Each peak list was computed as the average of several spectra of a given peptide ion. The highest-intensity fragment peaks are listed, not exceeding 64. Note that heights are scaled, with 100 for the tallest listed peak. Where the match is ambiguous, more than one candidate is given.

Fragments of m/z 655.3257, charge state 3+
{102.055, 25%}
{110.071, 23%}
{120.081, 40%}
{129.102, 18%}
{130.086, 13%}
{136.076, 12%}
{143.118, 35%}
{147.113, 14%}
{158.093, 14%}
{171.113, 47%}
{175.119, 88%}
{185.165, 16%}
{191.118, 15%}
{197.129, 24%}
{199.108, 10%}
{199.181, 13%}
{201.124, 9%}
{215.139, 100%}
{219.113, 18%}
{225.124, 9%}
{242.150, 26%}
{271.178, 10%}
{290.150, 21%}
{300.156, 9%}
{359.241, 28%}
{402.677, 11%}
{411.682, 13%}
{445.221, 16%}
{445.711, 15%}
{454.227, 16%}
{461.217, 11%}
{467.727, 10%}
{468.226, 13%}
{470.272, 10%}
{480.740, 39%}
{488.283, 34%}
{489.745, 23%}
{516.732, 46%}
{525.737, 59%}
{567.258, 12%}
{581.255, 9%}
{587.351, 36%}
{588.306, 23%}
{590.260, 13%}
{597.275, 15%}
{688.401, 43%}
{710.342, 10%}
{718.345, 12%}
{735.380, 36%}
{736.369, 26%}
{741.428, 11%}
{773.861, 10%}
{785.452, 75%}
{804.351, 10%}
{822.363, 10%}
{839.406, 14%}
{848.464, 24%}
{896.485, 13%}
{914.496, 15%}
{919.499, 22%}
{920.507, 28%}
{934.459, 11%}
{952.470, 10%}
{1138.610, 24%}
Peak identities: {"y1 +R": 175.119, "y3 +AL": 359.241, "y4 +E": 488.283, "y5 +V": 587.351, "y6 +T": 688.401, "y7 +P": 785.452, "y8 +E": 914.496, "b7": 822.363, "y1-NH3": 158.093, "y2-NH3": 271.178, "y4-H2O": 470.272, "y8-H2O": 896.485, "b2-H2O": 225.124, "b7-H2O": 804.351, "a1": 102.055, "a2": 215.139, "int. VEA": 300.156}
Peptide call: ELLEIEGLDEPTVEALR with a potassium ion in place of a proton (+37.956 Da) (unlocalised) 0.99
Taxon: Escherichia coli

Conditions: Sample organism: Escherichia coli. The fragments were produced by HCD.